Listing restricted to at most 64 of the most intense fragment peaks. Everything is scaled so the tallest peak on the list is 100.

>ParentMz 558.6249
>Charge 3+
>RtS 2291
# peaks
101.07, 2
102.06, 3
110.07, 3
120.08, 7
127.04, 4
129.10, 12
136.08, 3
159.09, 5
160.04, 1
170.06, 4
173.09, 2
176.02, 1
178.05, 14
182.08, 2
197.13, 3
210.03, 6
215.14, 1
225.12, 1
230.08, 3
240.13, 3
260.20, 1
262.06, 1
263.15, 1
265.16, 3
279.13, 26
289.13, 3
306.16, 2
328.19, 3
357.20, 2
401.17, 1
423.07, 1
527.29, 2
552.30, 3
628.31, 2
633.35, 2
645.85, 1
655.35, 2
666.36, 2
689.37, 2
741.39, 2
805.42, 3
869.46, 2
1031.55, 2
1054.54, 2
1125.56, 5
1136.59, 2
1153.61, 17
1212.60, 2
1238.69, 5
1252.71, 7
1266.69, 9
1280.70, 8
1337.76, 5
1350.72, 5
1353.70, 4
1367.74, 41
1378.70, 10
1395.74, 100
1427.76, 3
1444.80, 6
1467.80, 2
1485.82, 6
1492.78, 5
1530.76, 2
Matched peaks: {"182.08": "y1 +Y", "279.13": "y2 +P", "805.42": "y6", "666.36": "y10++", "1444.80": "y11 +L", "230.08": "b2 +DN", "628.31": "b5 +LRE", "741.39": "b6 +L", "869.46": "b7 +Q", "1153.61": "b9 +QR", "1266.69": "b10 +L", "1395.74": "b11 +E", "1492.78": "b12 +P", "1427.76": "y11-NH3", "1136.59": "b9-NH3", "1378.70": "b11-NH3", "689.37": "b11-H2O++", "1238.69": "a10", "1367.74": "a11", "527.29": "internal-RELQ", "101.07": "immonium Q", "102.06": "immonium E", "136.08": "immonium Y"}
Likeliest peptide: DNLRELQQRLEPY, 0.99
Formula: C72H116N22O24
Precursor mass error: -0.2 ppm
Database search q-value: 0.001
From protein: Apolipoprotein A-IV (APOA4, P06727)
Taxon: Homo sapiens
Order not fixed by the main ion series: D1-N2, R4-E5, Q8-R9

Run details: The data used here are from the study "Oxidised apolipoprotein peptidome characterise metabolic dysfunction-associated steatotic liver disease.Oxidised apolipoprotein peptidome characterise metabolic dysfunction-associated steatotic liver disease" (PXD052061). The biological source of the sample is Homo sapiens. Sample preparation did not include digestion with a protease. Instrument for these spectra: Q Exactive.